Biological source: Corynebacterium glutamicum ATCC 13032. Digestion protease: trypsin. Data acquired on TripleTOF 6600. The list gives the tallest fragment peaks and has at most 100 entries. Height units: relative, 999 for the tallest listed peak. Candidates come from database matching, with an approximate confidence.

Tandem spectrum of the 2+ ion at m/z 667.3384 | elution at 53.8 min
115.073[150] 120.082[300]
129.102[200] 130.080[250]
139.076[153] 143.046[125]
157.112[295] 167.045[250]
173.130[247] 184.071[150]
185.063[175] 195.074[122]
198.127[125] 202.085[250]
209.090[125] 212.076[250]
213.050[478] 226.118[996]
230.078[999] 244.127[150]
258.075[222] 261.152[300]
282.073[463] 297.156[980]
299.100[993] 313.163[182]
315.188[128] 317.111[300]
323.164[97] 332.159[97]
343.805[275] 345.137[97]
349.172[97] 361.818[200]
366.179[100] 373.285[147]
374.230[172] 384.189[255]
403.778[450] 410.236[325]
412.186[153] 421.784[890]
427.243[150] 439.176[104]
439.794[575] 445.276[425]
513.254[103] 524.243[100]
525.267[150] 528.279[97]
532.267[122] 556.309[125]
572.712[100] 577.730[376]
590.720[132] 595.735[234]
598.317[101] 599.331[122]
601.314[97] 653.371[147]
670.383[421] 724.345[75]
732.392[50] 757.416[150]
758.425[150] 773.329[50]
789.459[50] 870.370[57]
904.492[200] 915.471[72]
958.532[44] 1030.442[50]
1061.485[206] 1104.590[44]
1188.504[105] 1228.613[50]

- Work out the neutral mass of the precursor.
  Take the m/z, subtract 1.00728, multiply what remains by 2, and you get 1332.662 Da.

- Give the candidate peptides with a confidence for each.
  1. NDSIFSPQALNK 99%

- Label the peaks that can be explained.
  * 120.082 = imm(F)
* 129.102 = y1-H2O
* 202.085 = a2
* 213.050 = b2-NH3
* 230.078 = b2
* 244.127 = y2-NH3
* 261.152 = y2
* 297.156 = internal-PQA
* 299.100 = b3-H2O
* 317.111 = b3
* 332.159 = internal-FSP
* 384.189 = internal-SPQA
* 410.236 = internal-PQAL
* 412.186 = b4-H2O
* 445.276 = y4
* 556.309 = y5-NH3
* 601.314 = y11-H2O^2
* 653.371 = y6-NH3
* 670.383 = y6
* 757.416 = y7
* 904.492 = y8
* 1104.590 = y10

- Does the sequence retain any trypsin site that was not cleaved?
  No site was missed.

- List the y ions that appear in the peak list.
  y2, y4, y6, y7, y8 and y10.

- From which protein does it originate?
  Uncharacterized protein (Cgl0785, Q8NS94), residues 2 to 13.